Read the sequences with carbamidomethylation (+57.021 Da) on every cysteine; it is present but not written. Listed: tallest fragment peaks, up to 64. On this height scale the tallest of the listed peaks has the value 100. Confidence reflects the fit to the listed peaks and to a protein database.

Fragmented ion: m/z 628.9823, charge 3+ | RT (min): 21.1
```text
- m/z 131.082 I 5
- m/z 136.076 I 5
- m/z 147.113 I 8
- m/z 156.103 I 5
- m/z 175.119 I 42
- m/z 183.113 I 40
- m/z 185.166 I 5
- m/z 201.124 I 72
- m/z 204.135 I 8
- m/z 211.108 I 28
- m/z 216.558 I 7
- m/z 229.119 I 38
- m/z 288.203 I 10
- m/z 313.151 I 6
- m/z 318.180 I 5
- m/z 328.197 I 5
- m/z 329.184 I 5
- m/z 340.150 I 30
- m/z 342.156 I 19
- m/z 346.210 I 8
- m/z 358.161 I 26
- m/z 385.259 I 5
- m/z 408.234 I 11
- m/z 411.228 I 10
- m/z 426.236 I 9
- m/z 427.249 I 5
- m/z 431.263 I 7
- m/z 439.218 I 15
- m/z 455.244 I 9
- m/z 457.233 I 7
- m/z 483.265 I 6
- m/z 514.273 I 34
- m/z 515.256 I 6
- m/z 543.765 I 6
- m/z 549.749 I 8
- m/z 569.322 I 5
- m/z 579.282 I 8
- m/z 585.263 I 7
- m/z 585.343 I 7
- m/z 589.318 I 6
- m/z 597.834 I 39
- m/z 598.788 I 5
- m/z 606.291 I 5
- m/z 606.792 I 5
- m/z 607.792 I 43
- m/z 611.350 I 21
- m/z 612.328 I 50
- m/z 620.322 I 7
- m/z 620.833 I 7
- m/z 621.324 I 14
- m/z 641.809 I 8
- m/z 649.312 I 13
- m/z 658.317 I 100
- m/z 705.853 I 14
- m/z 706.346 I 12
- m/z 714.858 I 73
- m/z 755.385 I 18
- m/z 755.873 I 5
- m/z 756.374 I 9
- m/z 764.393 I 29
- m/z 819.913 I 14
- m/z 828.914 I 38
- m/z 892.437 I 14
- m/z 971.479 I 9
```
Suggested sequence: EVEVITGAGHHSQGHQAK, firm, 99%
Mods: none | Molecular formula: C79H125N27O27 | Monoisotopic mass: 1883.9238 Da | Precursor mass error: +0.7 ppm | Matched intensity: 60% | Bonds covered: 13 of 17 | Measured neutral mass: 1883.925 Da
Peak identities:
147.113 y1
346.210 y3
483.265 y4
755.385 y7
892.437 y8
515.256 y9²⁺
543.765 y10²⁺
579.282 y11²⁺
607.792 y12²⁺
658.317 y13²⁺
714.858 y14²⁺
764.393 y15²⁺
828.914 y16²⁺
229.119 b2
358.161 b3
457.233 b4
328.197 y3-H2O
329.184 y3-NH3
598.788 y12-H2O²⁺
649.312 y13-H2O²⁺
705.853 y14-H2O²⁺
706.346 y14-NH3²⁺
755.873 y15-NH3²⁺
819.913 y16-H2O²⁺
211.108 b2-H2O
340.150 b3-H2O
439.218 b4-H2O
201.124 a2
756.374 y15-NH3²⁺ isotope

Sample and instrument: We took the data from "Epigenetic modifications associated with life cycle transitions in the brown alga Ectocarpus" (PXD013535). The sample is from Ectocarpus siliculosus. Experimental condition: strain: Ec32; material: histones from isolated nuclei; extract: acid-extracted histones, SDS-PAGE gel band, protease digest. Enzymatic digestion was performed using trypsin. Data were collected with HCD fragmentation on Q Exactive HF-X.